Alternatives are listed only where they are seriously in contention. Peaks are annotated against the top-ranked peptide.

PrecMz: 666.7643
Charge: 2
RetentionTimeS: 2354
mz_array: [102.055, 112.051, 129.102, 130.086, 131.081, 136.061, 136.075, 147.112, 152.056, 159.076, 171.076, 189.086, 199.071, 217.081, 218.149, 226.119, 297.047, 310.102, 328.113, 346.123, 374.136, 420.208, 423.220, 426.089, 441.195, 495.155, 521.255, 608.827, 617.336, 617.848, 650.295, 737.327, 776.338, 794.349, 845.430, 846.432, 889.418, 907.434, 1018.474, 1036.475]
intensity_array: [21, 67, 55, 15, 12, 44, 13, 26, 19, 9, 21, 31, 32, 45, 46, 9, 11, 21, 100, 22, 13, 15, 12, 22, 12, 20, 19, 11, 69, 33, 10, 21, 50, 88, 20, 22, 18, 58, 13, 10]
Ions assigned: 102.055 (imm E) | 129.102 (y1-H2O) | 130.086 (y1-NH3) | 147.112 (y1) | 171.076 (TS-H2O internal) | 189.086 (TS internal) | 199.071 (b2-H3PO4) | 217.081 (SE internal) | 218.149 (y2) | 297.047 (b2) | 328.113 (b3-H3PO4) | 420.208 (y4) | 426.089 (b3) | 441.195 (b4-H3PO4) | 521.255 (y5) | 650.295 (y6) | 737.327 (y7) | 776.338 (y8-H2O) | 794.349 (y8) | 889.418 (y9-H2O) | 907.434 (y9) | 1018.474 (y10-H2O) | 1036.475 (y10)
Candidate sequences:
* S(+79.97)EELGSETSDAK	0.99
Mods: phosphorylation on S1; Error: +0.8 ppm; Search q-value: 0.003; Observed mass: 1331.514 Da

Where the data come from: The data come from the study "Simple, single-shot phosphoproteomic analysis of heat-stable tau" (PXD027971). Organisms in this study: Macaca mulatta and Rattus norvegicus. The sample: material: dorsolateral prefrontal cortex; time: 19.5 years of age; age group: aged, low tau phosphorylation; extract: heat-stable fraction, TiO2 phosphopeptide enrichment. Peptides were generated by digestion with trypsin. Instrument of acquisition: Q Exactive.